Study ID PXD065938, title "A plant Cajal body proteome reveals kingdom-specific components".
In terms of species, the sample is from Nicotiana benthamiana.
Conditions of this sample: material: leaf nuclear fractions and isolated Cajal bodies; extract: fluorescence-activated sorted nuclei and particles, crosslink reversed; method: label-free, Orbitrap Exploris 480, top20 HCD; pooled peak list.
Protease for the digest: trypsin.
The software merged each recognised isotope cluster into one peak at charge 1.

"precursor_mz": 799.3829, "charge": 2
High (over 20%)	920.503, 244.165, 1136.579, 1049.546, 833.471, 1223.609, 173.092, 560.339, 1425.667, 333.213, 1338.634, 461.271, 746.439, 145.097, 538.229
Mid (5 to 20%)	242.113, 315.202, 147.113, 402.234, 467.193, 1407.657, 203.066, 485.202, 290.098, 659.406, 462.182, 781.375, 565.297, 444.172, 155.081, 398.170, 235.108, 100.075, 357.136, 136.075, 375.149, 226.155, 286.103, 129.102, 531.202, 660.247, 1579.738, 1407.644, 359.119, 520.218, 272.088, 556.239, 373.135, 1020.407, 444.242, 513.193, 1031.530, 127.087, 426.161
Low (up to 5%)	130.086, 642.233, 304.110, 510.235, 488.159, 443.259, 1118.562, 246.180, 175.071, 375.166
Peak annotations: 147.113 is y1, 246.180 is y2, 333.213 is y3, 461.271 is y4, 560.339 is y5, 659.406 is y6, 746.439 is y7, 833.471 is y8, 920.503 is y9, 1049.546 is y10, 1136.579 is y11, 1223.609 is y12, 1338.634 is y13, 1425.667 is y14, 173.092 is b2, 375.149 is b4, 462.182 is b5, 129.102 is y1-H2O, 130.086 is y1-NH3, 315.202 is y3-H2O, 443.259 is y4-H2O, 444.242 is y4-NH3, 1031.530 is y10-H2O, 1118.562 is y11-H2O, 1407.657 is y14-H2O, 155.081 is b2-H2O, 242.113 is b3-H2O, 357.136 is b4-H2O, 444.172 is b5-H2O, 531.202 is b6-H2O, 660.247 is b7-H2O, 1020.407 is b11-H2O, 145.097 is a2, 175.071 is internal SS, 203.066 is internal SD, 272.088 is internal SDS-H2O, 290.098 is internal SDS
Matches:
#1 ATSDSSESSSVVQSVK (99%)
Mods: none
Elemental formula: C63H108N18O30
Monoisotopic mass: 1596.7479 Da
Error: +2.1 ppm
Intensity explained: 72%
Measured neutral mass: 1596.751 Da
Order taken from the database: A1-T2